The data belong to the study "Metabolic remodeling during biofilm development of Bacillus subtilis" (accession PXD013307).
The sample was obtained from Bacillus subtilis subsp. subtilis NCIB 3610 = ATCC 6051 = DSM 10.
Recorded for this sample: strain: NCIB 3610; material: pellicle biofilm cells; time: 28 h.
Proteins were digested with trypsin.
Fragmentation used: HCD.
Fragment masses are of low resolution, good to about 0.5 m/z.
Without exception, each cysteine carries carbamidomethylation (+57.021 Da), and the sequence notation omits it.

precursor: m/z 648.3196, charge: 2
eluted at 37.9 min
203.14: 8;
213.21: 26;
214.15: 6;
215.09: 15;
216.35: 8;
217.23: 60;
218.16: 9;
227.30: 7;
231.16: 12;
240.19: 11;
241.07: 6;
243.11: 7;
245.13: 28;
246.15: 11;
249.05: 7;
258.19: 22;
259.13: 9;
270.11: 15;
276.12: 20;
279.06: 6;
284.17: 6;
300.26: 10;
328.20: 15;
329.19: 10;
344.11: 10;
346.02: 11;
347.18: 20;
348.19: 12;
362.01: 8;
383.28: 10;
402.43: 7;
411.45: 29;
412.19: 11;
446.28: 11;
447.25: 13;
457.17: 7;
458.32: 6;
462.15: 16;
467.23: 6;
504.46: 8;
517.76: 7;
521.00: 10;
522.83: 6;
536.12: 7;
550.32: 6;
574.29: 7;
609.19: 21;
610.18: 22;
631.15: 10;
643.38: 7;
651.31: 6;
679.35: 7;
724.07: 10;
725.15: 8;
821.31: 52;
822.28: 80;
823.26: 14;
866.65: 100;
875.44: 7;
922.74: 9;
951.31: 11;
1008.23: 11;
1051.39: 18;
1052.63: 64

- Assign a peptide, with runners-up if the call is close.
  LMTEPDFTSVR
ID confidence: confident

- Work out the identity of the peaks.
  217.23 is a2+; 245.13 is b2+; 344.11 is y3-NH3+; 346.02 is b3+; 457.17 is b4-H2O+; 462.15 is y4+; 609.19 is y5+; 821.31 is y7+; 1051.39 is y9+

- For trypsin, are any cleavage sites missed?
  There are none.

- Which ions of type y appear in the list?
  y4, y5, y7 and y9.

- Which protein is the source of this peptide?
  Uncharacterized N-acetyltransferase YfmK (yfmK, O34536), residues 97 to 107.

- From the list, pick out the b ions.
  b2 and b3.